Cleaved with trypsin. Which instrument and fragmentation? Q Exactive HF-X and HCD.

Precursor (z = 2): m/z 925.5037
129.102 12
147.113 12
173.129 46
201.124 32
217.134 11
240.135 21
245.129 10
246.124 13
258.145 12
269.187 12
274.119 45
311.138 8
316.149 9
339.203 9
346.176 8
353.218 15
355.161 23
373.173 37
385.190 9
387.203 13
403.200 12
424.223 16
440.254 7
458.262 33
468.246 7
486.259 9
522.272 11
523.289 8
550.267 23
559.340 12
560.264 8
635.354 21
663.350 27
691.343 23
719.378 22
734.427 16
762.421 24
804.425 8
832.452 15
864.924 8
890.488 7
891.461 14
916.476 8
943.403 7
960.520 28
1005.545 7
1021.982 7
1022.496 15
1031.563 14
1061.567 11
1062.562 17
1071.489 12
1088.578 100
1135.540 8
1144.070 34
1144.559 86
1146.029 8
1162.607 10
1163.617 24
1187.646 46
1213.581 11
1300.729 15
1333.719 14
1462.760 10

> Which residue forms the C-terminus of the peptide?
K (lysine).

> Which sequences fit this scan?
(-17.03)-QKYFLVGAGAIGC(+57.02)ELLK (99%)

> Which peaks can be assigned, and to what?
1088.578,y11
1187.646,y12
960.520,y9
663.350,b5
762.421,b6
550.267,b4
719.378,y6
635.354,a5
240.135,b2
734.427,a6
424.223,YFL internal
1300.729,y13
1031.563,y10
129.102,y1-H2O
403.200,b3
147.113,y1
522.272,a4
385.190,b3-H2O
523.289,YFLV internal
890.488,b8
Looks chimeric with: SWIEGLTGLSIGPDFQK (2+), giving b2 274.119, b3 387.203, y6 691.343, y7 804.425, y8 891.461, y10 1061.567, y11 1162.607